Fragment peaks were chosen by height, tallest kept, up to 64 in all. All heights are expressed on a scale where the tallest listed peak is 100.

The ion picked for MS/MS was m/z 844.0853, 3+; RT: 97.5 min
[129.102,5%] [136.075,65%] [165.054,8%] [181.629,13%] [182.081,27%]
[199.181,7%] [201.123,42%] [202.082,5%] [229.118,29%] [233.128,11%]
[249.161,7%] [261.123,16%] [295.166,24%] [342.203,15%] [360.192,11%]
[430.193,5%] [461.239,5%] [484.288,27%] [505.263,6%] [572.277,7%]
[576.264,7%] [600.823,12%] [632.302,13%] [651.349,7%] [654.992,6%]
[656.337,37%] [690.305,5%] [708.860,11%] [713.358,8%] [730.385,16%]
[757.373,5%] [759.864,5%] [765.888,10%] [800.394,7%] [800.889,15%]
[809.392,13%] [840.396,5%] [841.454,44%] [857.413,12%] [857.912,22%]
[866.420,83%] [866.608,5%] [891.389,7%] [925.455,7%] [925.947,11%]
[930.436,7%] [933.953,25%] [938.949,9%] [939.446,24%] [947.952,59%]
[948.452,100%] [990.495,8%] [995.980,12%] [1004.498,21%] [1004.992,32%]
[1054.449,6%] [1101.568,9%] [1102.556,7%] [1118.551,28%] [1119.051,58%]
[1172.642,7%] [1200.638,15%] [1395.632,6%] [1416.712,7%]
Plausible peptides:
  LRVDGDGKPYVTDNSNYIIDLY (0.99)
Formula: C113H172N28O38; Share of listed intensity explained: 84%; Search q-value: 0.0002; Termini: one end was not made by the enzyme; Residues the ladder does not order: L1-D4, G5-D6, P9-Y10, I19-D20
Annotation:
[129.102,5%][n/a] [136.075,65%][immonium Y] [165.054,8%][n/a] [181.629,13%][n/a] [182.081,27%][y1]
[199.181,7%][n/a] [201.123,42%][VT internal] [202.082,5%][NS internal] [229.118,29%][ID internal] [233.128,11%][PY-CO internal]
[249.161,7%][n/a] [261.123,16%][PY internal] [295.166,24%][y2] [342.203,15%][IID internal] [360.192,11%][PYV internal]
[430.193,5%][VTDN internal] [461.239,5%][b9-NH3++] [484.288,27%][b4] [505.263,6%][y4-H2O] [572.277,7%][n/a]
[576.264,7%][PYVTD internal] [600.823,12%][b11++] [632.302,13%][n/a] [651.349,7%][b12++] [654.992,6%][n/a]
[656.337,37%][b6] [690.305,5%][n/a] [708.860,11%][b13++] [713.358,8%][b7] [730.385,16%][n/a]
[757.373,5%][b14-NH3++] [759.864,5%][n/a] [765.888,10%][b14++] [800.394,7%][b15-H2O++] [800.889,15%][b15-NH3++]
[809.392,13%][b15++] [840.396,5%][n/a] [841.454,44%][b8] [857.413,12%][b16-H2O++] [857.912,22%][b16-NH3++]
[866.420,83%][b16++] [866.608,5%][n/a] [891.389,7%][n/a] [925.455,7%][n/a] [925.947,11%][n/a]
[930.436,7%][n/a] [933.953,25%][n/a] [938.949,9%][b17-H2O++] [939.446,24%][b17-NH3++] [947.952,59%][b17++]
[948.452,100%][b17++ isotope] [990.495,8%][n/a] [995.980,12%][b18-NH3++] [1004.498,21%][b18++] [1004.992,32%][b18++ isotope]
[1054.449,6%][n/a] [1101.568,9%][b10] [1102.556,7%][n/a] [1118.551,28%][b20++] [1119.051,58%][b20++ isotope]
[1172.642,7%][a11] [1200.638,15%][b11] [1395.632,6%][n/a] [1416.712,7%][b13]

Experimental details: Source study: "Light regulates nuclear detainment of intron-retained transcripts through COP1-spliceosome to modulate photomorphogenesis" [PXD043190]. The sample is from Arabidopsis thaliana. Sample conditions: genotype: DCS2 overexpression (YFP tag); treatment: immunoprecipitation bait DCS2 (YFP tag). Proteins were cut into peptides with trypsin. Instrument: Orbitrap Fusion, HCD.